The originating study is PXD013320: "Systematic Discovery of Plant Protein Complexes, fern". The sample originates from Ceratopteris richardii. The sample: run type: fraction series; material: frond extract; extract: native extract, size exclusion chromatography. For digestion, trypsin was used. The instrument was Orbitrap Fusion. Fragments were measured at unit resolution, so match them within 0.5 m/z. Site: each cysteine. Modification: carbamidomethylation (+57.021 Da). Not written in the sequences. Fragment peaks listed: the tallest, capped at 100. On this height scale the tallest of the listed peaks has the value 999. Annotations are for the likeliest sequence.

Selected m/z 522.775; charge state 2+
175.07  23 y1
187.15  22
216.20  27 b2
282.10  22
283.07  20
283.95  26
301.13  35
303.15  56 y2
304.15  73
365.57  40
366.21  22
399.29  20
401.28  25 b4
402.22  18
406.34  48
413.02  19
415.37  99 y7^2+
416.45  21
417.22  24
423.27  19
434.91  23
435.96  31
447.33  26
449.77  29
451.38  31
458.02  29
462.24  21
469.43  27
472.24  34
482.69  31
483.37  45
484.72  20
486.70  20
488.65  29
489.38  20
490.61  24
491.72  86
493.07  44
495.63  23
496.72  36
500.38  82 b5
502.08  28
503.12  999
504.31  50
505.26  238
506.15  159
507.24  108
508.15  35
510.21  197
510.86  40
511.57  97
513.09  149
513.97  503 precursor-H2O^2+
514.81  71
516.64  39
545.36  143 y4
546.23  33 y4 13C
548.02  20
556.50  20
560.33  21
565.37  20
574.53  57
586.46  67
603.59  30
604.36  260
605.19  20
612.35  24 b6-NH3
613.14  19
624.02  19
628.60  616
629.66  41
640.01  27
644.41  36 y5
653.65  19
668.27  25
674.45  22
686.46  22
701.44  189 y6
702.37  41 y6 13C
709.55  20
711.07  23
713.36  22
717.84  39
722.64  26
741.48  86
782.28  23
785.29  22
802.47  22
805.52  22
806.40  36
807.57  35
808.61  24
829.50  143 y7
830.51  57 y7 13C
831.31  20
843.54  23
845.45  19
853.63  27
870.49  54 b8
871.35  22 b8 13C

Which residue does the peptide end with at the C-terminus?
It is arginine (R).

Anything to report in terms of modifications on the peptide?
No, nothing to report.

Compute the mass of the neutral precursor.
With 1.00728 as the proton mass, (m/z − 1.00728) × 2 = 1043.535 Da.

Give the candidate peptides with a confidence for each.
{"TNQGVELQR": "firm, 99%"}

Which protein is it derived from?
Phenylalanine ammonia-lyase (KP509_28G008000, A0A8T2RAX6), residues 138 to 146 (shared; other genes: 1).